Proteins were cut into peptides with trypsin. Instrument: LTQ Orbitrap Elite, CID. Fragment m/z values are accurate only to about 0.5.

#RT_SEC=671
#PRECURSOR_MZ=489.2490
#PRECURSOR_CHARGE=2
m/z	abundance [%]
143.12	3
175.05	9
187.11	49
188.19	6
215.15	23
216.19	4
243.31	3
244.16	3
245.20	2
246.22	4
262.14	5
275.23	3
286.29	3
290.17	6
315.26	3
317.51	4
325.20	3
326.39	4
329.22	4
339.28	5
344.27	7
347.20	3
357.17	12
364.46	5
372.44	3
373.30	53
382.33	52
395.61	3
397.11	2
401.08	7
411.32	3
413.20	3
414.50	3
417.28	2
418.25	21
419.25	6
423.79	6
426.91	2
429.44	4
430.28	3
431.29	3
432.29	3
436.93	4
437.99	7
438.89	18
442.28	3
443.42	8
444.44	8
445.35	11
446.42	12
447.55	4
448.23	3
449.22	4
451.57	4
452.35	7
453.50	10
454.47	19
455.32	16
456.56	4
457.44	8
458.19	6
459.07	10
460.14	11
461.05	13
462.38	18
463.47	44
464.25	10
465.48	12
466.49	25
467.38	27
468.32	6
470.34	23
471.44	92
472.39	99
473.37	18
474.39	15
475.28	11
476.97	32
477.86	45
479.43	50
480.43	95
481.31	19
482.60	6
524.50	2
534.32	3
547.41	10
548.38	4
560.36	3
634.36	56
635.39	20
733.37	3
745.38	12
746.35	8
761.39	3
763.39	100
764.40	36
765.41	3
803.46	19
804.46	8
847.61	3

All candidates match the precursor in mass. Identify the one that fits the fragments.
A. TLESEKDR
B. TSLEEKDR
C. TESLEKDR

Best fit: A
How many b and y ions does each candidate match? 14 for A, 10 for B and 9 for C.

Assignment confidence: 99%
Fragment assignments: y1 = 175.05; y2 = 290.17; y3 = 418.25; y4 = 547.41; y5 = 634.36; y6 = 763.39; y6²⁺ = 382.33; y7²⁺ = 438.89; b2 = 215.15; b3 = 344.27; b4 = 431.29; b5 = 560.36; b7 = 803.46; y6-H2O = 745.38; b4-H2O = 413.20; a2 = 187.11; p-H2O²⁺ = 480.43; y3 M+1 = 419.25; y4 M+1 = 548.38; y5 M+1 = 635.39; y6 M+1 = 764.40; b7 M+1 = 804.46